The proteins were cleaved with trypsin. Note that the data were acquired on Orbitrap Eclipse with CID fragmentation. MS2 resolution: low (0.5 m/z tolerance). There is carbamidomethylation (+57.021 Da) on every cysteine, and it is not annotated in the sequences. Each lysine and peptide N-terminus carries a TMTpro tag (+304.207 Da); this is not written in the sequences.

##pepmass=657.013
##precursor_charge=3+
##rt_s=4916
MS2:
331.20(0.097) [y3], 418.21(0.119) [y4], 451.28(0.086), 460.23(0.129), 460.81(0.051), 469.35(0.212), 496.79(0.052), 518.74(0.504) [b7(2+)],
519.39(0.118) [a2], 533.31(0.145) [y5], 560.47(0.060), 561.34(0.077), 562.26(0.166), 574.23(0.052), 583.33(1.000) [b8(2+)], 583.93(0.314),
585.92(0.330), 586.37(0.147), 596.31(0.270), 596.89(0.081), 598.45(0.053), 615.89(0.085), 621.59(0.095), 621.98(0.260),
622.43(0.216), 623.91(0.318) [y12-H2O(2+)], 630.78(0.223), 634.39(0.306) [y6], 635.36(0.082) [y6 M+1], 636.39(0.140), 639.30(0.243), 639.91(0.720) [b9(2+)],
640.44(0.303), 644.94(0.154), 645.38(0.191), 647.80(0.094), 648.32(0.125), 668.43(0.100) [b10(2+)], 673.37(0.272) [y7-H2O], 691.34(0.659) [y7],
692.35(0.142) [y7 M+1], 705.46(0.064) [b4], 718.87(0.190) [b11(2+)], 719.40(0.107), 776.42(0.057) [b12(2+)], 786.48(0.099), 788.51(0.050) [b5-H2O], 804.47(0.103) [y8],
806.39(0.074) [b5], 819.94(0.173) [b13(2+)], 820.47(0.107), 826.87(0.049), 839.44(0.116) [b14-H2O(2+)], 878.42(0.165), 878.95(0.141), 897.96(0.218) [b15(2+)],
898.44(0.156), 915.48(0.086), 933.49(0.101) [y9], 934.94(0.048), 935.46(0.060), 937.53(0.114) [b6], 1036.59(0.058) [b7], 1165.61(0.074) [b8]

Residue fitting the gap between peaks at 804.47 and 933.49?
A gap of 129.02 fits glutamate (E), residue mass 129.04.

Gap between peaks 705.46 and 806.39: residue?
They sit 100.93 apart, and that matches threonine (T) (residue mass 101.05).

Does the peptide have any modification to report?
Modifications to report: none.

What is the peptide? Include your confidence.
1. ELASTMVELGTDSGVR (almost certain, 99%)

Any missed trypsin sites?
It has none.